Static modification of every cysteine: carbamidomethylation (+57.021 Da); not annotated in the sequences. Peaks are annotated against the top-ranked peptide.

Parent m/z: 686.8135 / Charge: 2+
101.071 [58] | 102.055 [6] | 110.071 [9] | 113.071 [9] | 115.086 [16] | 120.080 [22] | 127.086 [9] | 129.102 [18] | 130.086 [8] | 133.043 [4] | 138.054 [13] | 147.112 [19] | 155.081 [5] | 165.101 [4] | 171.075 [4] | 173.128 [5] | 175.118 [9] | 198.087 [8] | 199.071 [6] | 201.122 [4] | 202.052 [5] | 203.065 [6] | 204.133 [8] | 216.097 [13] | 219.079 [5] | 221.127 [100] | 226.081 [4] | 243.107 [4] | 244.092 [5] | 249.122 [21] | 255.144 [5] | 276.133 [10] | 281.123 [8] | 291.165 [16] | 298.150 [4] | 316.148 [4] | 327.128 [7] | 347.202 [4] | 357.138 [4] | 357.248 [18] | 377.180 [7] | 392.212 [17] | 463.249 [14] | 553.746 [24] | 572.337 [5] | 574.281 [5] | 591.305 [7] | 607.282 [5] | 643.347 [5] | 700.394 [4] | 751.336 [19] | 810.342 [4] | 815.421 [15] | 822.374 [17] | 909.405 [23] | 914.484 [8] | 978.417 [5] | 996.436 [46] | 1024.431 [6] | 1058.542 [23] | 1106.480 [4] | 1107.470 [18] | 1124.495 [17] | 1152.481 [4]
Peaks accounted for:
101.071: imm(Q)
120.080: imm(F)
129.102: y1-H2O
130.086: y1-NH3
133.043: imm(C(cam))
147.112: y1
198.087: int(QS-H2O)
204.133: y2
216.097: int(QS)
221.127: a2
249.122: b2
276.133: int(FQ)
291.165: y3
377.180: b3
392.212: y4
463.249: y5
553.746: y11-H2O++
574.281: y6-NH3
591.305: y6
751.336: y7
822.374: y8
909.405: y9
978.417: y10-H2O
996.436: y10
1106.480: y11-H2O
1107.470: y11-NH3
1124.495: y11
Peptide: TFQSSACQATSGK
Confidence: confident, 99%
Next best: n/a
Precursor mass error: +2.6 ppm
Matched intensity: 67%
Bond coverage: 11 of 12
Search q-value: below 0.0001
Taxon: Sparus aurata
Observed mass: 1371.612 Da

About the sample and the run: The material is from Sparus aurata. Sample conditions: material: skin mucus; treatment: hypoxia. Digestion protease: trypsin. Analysis was carried out on Q Exactive.